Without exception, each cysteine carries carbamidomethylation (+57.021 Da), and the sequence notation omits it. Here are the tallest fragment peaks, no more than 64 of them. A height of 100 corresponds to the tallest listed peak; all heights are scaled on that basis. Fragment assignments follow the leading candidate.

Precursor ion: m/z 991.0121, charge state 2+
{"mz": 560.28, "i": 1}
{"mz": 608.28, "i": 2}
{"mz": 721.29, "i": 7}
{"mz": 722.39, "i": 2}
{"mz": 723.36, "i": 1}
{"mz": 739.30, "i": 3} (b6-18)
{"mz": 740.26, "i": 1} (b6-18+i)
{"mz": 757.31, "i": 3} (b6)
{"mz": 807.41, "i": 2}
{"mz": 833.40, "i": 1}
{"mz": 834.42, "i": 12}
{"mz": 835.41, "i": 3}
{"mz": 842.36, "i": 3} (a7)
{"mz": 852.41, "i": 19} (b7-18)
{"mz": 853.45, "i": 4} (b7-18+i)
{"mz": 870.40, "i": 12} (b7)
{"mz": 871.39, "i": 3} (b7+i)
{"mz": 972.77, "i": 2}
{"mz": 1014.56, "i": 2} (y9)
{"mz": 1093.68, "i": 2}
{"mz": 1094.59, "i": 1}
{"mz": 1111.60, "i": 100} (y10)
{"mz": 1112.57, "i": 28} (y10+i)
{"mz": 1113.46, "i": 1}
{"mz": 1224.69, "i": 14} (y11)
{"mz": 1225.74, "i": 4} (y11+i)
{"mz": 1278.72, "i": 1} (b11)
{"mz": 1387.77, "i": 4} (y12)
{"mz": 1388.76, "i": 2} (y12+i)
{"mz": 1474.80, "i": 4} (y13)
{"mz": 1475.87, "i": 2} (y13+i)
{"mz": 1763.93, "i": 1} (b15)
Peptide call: YETLSYLPPLTDEQIAK - 0.90
PTMs: none
Chemical formula: C91H141N19O30
Calculated mass: 1980.0092 Da
Explained intensity: 85%
Protein: Ribulose bisphosphate carboxylase small subunit, chloroplastic (RBCS, A0A8T2U4L6)
Location: 70-86
Taxon: Ceratopteris richardii
Residues whose order the peaks leave open: Y1-L4, P9-T11, D12-I15, A16-K17

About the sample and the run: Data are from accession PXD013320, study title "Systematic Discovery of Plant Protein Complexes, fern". Sample from Ceratopteris richardii. Digest: trypsin. MS instrument: Orbitrap Fusion. Low-resolution MS/MS; allow 0.5 m/z on fragment masses.